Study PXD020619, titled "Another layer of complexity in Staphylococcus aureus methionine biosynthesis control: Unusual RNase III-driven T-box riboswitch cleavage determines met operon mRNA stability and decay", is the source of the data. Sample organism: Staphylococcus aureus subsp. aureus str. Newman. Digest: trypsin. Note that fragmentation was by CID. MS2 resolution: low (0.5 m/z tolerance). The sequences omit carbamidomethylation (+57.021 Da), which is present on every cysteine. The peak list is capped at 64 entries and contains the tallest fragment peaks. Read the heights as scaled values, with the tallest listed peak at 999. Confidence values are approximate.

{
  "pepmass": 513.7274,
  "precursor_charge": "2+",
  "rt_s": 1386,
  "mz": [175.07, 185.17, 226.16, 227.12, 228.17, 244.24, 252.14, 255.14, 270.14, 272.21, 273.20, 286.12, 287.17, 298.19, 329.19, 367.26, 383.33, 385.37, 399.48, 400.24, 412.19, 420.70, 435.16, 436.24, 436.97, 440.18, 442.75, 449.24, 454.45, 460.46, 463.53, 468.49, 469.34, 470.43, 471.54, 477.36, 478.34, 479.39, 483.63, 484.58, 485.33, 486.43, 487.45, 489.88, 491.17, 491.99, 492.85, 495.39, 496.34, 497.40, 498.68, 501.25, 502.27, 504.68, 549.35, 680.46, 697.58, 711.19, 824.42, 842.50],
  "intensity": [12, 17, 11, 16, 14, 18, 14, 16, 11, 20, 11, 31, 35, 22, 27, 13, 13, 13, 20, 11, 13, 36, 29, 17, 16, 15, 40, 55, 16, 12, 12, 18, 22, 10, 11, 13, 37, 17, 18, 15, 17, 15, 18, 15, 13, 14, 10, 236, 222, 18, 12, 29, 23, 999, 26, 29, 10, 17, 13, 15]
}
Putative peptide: EGCMNHLR[Label:13C(6)15N(4)] - confident
Theoretical neutral mass: 1025.4410 Da | Explained intensity: 50% | Bonds covered: 6 of 7 | Protein match: Probable malate:quinone oxidoreductase 2 (mqo2, P65424) | Protein positions: 371-378 | Order not shown by the fragments: L7-R8
Annotated peaks: y2 = 298.19, y3 = 435.16, y4 = 549.35, y5 = 680.46, y6^2+ = 420.70, y7^2+ = 449.24, b4 = 478.34, b3-18 = 329.19, p-18^2+ = 504.68